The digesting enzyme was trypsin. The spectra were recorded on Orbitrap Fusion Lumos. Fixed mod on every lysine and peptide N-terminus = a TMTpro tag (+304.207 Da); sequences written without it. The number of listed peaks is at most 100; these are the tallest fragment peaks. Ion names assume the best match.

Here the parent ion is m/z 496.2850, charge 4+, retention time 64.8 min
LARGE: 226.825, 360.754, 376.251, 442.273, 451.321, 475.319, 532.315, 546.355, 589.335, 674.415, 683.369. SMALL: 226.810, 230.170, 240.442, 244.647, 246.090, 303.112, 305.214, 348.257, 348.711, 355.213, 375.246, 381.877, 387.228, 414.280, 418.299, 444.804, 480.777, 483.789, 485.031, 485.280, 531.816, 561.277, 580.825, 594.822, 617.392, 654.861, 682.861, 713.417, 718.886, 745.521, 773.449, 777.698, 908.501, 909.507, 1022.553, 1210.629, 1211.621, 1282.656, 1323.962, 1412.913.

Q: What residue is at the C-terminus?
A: Arginine, i.e. R.

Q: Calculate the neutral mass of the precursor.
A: That works out to 1981.111 Da: (m/z − 1.00728) × 4.

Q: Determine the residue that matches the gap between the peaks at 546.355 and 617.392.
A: Gap: 71.037 | Match: alanine (A) | Residue mass: 71.037

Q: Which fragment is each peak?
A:
m/z 360.754: y3++ +LKR
m/z 483.789: y5++ +MD
m/z 532.315: y6++ +P
m/z 355.213: y6+++
m/z 589.335: y7++ +N
m/z 654.861: y8++ +M
m/z 683.369: y9++ +G
m/z 718.886: y10++ +A
m/z 376.251: b1+ +A
m/z 475.319: b2+ +V
m/z 546.355: b3+ +A
m/z 617.392: b4+ +A
m/z 674.415: b5+ +G
m/z 580.825: y7-NH3++
m/z 348.257: a1+
m/z 246.090: internal MN
m/z 303.112: internal GMN
m/z 305.214: cleaved tag

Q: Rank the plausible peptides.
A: AVAAGMNPMDLKR
How sure: 0.99